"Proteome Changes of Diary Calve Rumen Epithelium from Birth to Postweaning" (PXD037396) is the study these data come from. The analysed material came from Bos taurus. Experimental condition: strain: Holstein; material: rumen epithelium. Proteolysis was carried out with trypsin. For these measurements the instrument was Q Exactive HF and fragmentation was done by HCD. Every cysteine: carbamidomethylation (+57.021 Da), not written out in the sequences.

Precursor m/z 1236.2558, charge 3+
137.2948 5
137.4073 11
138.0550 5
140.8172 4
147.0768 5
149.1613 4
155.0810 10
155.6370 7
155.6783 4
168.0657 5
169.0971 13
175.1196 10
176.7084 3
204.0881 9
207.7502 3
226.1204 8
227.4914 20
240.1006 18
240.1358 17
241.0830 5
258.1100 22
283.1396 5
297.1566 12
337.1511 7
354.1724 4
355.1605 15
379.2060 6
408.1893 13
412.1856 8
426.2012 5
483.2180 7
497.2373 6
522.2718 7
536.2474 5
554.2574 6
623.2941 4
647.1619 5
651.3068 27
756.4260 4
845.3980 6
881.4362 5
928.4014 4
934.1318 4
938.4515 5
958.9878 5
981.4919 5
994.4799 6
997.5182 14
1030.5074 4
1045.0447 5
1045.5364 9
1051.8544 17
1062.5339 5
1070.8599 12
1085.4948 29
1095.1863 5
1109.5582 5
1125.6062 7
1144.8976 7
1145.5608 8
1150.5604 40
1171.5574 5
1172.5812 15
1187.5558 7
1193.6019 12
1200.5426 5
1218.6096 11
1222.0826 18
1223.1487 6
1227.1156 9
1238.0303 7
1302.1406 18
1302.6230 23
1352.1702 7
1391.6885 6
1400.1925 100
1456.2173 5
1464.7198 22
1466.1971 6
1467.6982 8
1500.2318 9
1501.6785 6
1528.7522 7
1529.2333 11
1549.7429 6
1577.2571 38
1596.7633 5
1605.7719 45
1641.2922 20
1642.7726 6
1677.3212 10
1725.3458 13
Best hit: EQPAAGPGAEPVCGPAETARPPVPAVDFGNTQEAYR
Reliability: 99%
Alternative assignments: none found
Modifications: only the fixed ones
Formula: C160H244N46O54S
Theoretical neutral mass: 3705.7482 Da
Precursor mass error: -0.7 ppm
Explained intensity: 63%
Bond coverage: 19 of 35
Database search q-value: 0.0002
Source protein: Proline dehydrogenase 1, mitochondrial (PRODH, Q148G5)
Location: 28-63
Measured neutral mass: 3705.746 Da
Assignments:
mz,ion
155.0810,int(GP)
169.0971,int(PA)
175.1196,y1
226.1204,int(QP)
240.1006,b2-H2O
240.1358,int(PAA)
241.0830,b2-NH3
258.1100,b2
283.1396,int(AGPG)
297.1566,int(QPA)
337.1511,b3-H2O
355.1605,b3
408.1893,b4-H2O
426.2012,b4
497.2373,b5
536.2474,b6-H2O
554.2574,b6
651.3068,b7
938.4515,y8
958.9878,y17^2+
1045.0447,y19^2+
1085.4948,y9
1109.5582,y20^2+
1150.5604,y34^3+
1193.6019,y22^2+
1200.5426,y10
1302.1406,y24^2+
1302.6230,b27-H2O^2+
1391.6885,y26-NH3^2+
1400.1925,y26^2+
1456.2173,y27-NH3^2+
1464.7198,y27^2+
1467.6982,y13
1500.2318,y28^2+
1528.7522,y29^2+
1549.7429,y14-NH3
1577.2571,y30^2+
1596.7633,y31-H2O^2+
1605.7719,y31^2+
1641.2922,y32^2+
1725.3458,y34^2+